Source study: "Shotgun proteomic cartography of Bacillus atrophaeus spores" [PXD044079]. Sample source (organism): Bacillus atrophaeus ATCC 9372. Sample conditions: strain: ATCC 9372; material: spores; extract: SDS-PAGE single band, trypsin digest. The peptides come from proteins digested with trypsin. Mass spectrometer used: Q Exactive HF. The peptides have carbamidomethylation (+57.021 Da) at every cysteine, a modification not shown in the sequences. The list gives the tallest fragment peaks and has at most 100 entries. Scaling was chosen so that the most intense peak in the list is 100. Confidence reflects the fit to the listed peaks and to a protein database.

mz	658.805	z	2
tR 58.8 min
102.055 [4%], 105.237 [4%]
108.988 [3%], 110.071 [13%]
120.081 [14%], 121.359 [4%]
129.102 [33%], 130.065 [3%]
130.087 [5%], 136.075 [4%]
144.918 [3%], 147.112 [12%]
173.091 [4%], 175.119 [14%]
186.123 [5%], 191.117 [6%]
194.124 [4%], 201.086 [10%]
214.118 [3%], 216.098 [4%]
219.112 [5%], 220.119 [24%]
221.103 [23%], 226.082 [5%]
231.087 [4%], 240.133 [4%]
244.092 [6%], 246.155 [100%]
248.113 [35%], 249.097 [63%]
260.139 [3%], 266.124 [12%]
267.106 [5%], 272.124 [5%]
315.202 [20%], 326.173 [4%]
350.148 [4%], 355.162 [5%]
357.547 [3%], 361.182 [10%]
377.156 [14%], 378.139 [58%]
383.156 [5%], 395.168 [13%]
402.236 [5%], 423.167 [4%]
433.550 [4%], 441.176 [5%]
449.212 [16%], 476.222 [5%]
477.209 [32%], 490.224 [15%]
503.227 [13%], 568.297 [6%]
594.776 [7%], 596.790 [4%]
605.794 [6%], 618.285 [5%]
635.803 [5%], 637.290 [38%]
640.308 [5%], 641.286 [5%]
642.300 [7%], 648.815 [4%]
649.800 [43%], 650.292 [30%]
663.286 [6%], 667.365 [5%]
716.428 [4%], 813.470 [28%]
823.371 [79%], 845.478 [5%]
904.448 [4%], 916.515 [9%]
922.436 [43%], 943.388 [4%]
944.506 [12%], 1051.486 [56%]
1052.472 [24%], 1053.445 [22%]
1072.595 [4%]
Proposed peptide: QHEVWFEDAR (prob. 0.99)
Modified residues: none
Theoretical neutral mass: 1315.5945 Da
Bonds covered: 9 of 9
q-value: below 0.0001
Protein match: Spore peptidoglycan hydrolase (BATR1942_18690, A0ABN3ZFU9)
Order not fixed by the main ion series: none
Interpreted peaks:
246.155: y2
823.371: y6
249.097: b2-17
378.139: b3-17
1051.486: y8
922.436: y7
649.800: p-18^2+
637.290: y5
248.113: b2-18
477.209: b4-17
650.292: p-17^2+
1053.445: b8-18
490.224: y4
377.156: b3-18
175.119: y1
120.081: immonium F
395.168: b3
110.071: immonium H
266.124: b2
361.182: y3
594.776: y9^2+
663.286: b5-17
476.222: b4-18
267.106: int(HE)
102.055: immonium E